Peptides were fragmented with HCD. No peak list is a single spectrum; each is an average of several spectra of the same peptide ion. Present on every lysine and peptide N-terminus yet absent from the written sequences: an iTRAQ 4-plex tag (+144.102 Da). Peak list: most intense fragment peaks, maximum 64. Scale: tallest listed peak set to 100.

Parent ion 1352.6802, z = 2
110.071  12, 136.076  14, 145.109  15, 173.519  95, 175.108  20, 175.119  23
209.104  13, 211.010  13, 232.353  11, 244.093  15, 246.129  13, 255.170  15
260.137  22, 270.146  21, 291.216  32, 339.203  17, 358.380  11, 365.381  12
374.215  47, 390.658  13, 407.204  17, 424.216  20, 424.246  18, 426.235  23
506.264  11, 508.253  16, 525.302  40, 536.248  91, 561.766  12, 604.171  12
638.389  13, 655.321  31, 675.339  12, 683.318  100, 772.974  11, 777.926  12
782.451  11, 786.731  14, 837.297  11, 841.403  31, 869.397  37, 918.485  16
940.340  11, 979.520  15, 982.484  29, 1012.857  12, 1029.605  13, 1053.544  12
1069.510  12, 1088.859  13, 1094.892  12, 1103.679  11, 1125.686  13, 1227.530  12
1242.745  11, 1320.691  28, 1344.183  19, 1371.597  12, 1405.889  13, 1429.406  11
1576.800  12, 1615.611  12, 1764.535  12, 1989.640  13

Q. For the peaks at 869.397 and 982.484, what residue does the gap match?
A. Gap of 113.087 observed, consistent with residue mass 113.084 for leucine or isoleucine (L/I).

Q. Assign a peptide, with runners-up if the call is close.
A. DFEFWLSEAETLLAM[Oxidation]KDQAR
Estimated probability: 0.99

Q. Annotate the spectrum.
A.
175.119: y1
374.215: y3
979.520: y7
918.485: y15++
260.137: b1
407.204: b2
536.248: b3
683.318: b4
869.397: b5
982.484: b6
1069.510: b7
1242.745: y10-CH4SO
508.253: a3
655.321: a4
841.403: a5
1320.691: precursor-CH4SO++
1344.183: precursor-NH3++
145.109: tag ion